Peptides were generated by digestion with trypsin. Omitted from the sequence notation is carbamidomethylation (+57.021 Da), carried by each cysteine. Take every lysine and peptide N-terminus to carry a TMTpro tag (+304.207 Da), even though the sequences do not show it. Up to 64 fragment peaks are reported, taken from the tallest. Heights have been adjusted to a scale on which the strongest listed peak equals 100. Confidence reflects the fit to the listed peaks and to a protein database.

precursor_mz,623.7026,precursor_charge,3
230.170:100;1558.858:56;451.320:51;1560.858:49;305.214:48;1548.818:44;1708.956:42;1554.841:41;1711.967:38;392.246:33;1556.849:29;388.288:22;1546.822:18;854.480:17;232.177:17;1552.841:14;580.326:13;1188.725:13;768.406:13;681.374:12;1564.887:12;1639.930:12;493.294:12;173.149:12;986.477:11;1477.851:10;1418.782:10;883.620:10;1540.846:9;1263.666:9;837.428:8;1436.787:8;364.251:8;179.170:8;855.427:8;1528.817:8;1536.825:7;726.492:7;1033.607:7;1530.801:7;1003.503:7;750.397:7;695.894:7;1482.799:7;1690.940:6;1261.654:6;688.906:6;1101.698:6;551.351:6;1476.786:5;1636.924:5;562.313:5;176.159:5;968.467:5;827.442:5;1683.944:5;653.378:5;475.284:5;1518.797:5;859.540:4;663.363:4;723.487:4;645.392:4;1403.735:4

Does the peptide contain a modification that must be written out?
None.

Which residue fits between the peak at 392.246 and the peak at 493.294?
Peak-to-peak difference 101.048; matches threonine (T), residue mass 101.048.

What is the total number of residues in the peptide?
It contains 9 residues.

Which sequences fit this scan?
STSTSSMKK
Estimated confidence: 0.99

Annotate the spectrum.
whole tag at 305.214; a1 at 364.251; b1 at 392.246; y1 at 451.320; b2-H2O at 475.284; b2 at 493.294; y4++ at 551.351; b3-H2O at 562.313; b3 at 580.326; y6++ at 645.392; a4 at 653.378; b4-H2O at 663.363; b4 at 681.374; y7++ at 688.906; b5-H2O at 750.397; b5 at 768.406; b6-H2O at 837.428; y2 at 883.620; b7-H2O at 968.467; b7 at 986.477; y4 at 1101.698; y5 at 1188.725; b8 at 1418.782; y8 at 1477.851